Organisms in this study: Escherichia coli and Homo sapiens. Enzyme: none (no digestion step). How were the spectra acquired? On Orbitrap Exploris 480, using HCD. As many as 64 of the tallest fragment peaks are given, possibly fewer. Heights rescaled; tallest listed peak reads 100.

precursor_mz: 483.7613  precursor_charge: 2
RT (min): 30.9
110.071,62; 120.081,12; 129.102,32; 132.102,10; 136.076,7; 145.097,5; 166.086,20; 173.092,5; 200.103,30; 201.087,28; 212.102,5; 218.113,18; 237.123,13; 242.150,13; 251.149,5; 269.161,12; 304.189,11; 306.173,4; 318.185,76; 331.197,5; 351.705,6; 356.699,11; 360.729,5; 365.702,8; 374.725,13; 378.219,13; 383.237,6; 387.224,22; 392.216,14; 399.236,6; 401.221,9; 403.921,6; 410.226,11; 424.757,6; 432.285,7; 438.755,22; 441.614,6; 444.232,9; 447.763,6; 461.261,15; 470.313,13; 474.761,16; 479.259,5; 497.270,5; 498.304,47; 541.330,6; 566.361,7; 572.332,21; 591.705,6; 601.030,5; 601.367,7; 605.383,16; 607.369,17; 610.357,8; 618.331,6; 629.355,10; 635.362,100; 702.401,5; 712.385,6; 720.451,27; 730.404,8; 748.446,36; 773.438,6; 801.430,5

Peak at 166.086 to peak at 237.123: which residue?
The gap comes to 71.037. The residue that fits is alanine (A), residue mass 71.037.

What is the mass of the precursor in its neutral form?
Subtract 1.00728 from the m/z and multiply the result by 2: 965.508 Da.

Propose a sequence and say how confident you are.
RTWKGTAF, confident, 99%

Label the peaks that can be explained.
166.086 = y1 +F, 237.123 = y2 +A, 444.232 = b3 +RTW, 572.332 = b4 +K, 629.355 = b5 +G, 730.404 = b6 +T, 365.702 = b6(2+), 801.430 = b7 +A, 401.221 = b7(2+), 306.173 = b5-H2O(2+), 712.385 = b6-H2O, 356.699 = b6-H2O(2+), 392.216 = b7-H2O(2+), 702.401 = a6, 773.438 = a7, 474.761 = precursor-H2O(2+), 120.081 = imm F

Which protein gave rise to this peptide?
Alcohol dehydrogenase class-3 (ADH5, P11766, Homo sapiens), residues 312 to 319.

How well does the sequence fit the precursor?
Compared with the calculated m/z (483.7614), the error amounts to -0.3 ppm.

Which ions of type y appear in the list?
y1 and y2.

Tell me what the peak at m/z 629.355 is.
m/z 629.355 is assigned as b5, that is, the first 5 residues (RTWKG), charge 1+.